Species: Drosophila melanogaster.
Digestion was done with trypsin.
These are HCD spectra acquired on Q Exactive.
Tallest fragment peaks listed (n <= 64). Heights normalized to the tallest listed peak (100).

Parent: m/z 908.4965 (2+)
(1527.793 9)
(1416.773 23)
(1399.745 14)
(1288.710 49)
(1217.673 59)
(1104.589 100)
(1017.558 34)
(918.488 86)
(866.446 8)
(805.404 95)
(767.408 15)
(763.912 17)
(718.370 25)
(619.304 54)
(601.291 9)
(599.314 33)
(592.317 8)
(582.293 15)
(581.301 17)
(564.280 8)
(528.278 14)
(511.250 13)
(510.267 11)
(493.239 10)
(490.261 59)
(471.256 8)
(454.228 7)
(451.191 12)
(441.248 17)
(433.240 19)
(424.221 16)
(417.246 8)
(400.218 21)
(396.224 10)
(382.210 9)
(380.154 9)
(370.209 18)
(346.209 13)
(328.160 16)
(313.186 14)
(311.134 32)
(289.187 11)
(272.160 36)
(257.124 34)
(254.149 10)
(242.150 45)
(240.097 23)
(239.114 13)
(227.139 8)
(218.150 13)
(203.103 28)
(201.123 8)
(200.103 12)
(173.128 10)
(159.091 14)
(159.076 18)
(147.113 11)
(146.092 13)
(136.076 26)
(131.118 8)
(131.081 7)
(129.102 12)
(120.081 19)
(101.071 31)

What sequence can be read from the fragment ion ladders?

Precursor m/z = 908.4965, charge = 2+, neutral mass = 1814.978 Da.

y ions: C-terminus first, starting mass water plus a proton (19.018):
y1 147.113: +128.095 = K
y2 218.150: +71.037 = A
y3 346.209: +128.059 = Q
y4 433.240: +87.031 = S
y5 490.261: +57.021 = G
y6 619.304: +129.043 = E
y7 718.370: +99.066 = V
y8 805.404: +87.034 = S
y9 918.488: +113.084 = L/I
y10 1017.558: +99.070 = V
y11 1104.589: +87.031 = S
y12 1217.673: +113.084 = L/I
y13 1288.710: +71.037 = A
y14 1416.773: +128.063 = Q
Remaining mass between the last y ion and MH+: 399.21 = a gap, not read here

b-ion ladder, read starting at the N-terminus, from a single proton (1.007):
b2 159.076: +158.069 = a gap that could be A + S, or G + T
b3 272.160: +113.084 = L/I
b4 400.218: +128.058 = Q
b5 528.278: +128.060 = Q
b6 599.314: +71.036 = A

These steps get as far as <158.069>LQQALSVLSVEGSQAK, leaving the gaps open. L stands for leucine or isoleucine, which have the same mass.

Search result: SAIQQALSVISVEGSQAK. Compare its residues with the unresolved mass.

The gap of 158.069 is SA, calculated 158.069.
The peptide's calculated mass is 1814.974 Da.

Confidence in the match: 0.99
Identified fragments:
1104.589: y11
805.404: y8
918.488: y9
1217.673: y12
490.261: y5
619.304: y6
1288.710: y13
242.150: internal-IQ
272.160: b3
257.124: internal-QQ
1017.558: y10
599.314: b6
101.071: imm. Q
718.370: y7
1416.773: y14
400.218: b4
433.240: y4
159.076: b2
370.209: internal-IQQ
581.301: b6-H2O
441.248: internal-AIQQ
763.912: y15-H2O(2+)
328.160: internal-QQA
582.293: b6-NH3
313.186: internal-AIQ
528.278: b5
1399.745: y14-NH3
218.150: y2
511.250: b5-NH3
346.209: y3
200.103: internal-QA
129.102: y1-H2O
147.113: y1
510.267: b5-H2O
254.149: b3-H2O
601.291: y6-H2O
382.210: b4-H2O
1527.793: y15-NH3
201.123: y2-NH3
131.081: a2